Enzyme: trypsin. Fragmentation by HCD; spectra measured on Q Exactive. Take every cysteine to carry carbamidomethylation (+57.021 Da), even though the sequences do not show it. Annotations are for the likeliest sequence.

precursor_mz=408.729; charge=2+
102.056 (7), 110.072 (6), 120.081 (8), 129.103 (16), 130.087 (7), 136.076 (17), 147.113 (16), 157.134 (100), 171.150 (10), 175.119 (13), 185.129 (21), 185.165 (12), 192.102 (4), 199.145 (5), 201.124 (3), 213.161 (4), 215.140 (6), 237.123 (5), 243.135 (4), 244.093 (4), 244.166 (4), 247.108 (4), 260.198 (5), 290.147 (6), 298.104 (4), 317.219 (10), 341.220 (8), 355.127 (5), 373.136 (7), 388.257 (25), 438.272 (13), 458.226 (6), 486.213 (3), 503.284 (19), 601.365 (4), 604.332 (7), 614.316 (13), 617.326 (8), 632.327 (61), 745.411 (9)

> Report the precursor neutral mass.
815.443 Da, the result of (m/z minus 1.00728) times 2.

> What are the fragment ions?
102.06 -> imm E | 129.10 -> y1-H2O | 130.09 -> y1-NH3 | 147.11 -> y1 | 157.13 -> a2 | 185.13 -> b2 | 215.14 -> LE-CO internal | 243.14 -> LE internal | 244.09 -> DAG internal | 260.20 -> y2 | 317.22 -> y3 | 373.14 -> EDAG internal | 388.26 -> y4 | 503.28 -> y5 | 614.32 -> y6-H2O | 632.33 -> y6 | 745.41 -> y7

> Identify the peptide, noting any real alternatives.
ALEDAGLK [0.95]

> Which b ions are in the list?
b2.

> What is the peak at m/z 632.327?
m/z 632.327 = y6; the last 6 residues (EDAGLK), charge 1+.

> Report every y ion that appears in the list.
y1, y2, y3, y4, y5, y6 and y7.

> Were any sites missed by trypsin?
No missed sites.